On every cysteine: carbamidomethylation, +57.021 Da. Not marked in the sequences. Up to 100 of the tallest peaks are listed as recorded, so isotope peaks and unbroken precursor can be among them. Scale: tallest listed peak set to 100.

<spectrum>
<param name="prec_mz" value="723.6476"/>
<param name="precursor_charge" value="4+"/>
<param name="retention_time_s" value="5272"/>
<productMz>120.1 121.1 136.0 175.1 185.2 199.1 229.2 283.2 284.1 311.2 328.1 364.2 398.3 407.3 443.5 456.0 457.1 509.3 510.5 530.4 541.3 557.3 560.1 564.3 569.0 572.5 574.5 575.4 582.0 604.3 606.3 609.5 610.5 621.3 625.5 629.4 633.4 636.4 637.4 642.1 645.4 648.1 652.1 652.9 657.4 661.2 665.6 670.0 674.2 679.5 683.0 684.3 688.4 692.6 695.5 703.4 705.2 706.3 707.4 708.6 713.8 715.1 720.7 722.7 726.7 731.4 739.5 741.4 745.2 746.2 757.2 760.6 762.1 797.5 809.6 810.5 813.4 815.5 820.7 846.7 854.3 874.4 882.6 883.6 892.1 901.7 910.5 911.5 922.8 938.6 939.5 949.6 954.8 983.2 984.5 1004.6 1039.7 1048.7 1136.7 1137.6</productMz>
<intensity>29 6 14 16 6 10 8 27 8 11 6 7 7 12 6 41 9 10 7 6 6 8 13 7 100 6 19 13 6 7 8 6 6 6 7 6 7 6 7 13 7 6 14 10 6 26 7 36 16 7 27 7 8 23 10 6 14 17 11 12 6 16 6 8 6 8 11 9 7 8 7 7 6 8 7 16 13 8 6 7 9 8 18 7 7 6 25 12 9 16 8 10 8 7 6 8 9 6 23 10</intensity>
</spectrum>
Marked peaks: y1 (175.1) | y7 (645.4) | y9 (813.4) | y9^2+ (407.3) | y10 (910.5) | y10^2+ (456.0) | y15^2+ (706.3) | b15^2+ (692.6) | b17^2+ (797.5) | b18^2+ (854.3) | b19^2+ (882.6) | immonium F (120.1) | y10 13C (911.5)
Peptide call: GGPGGPQRPPLIANAPLLGFAPPAGGIDAGR
Probability: 90%
Modified residues: none
Calculated monoisotopic mass: 2890.5566 Da
Share of listed intensity explained: 20%
Backbone bonds with an ion: 9 of 30
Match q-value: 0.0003
Measured neutral mass: 2890.561 Da
Order not shown by the fragments: G1-A15, F20-A21, P23-A24, G25-G30

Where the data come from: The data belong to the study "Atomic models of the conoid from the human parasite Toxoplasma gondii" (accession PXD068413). The sample was prepared from Toxoplasma gondii. Digestion was done with trypsin. Instrument | Orbitrap Eclipse. Fragments were measured at unit resolution, so match them within 0.5 m/z.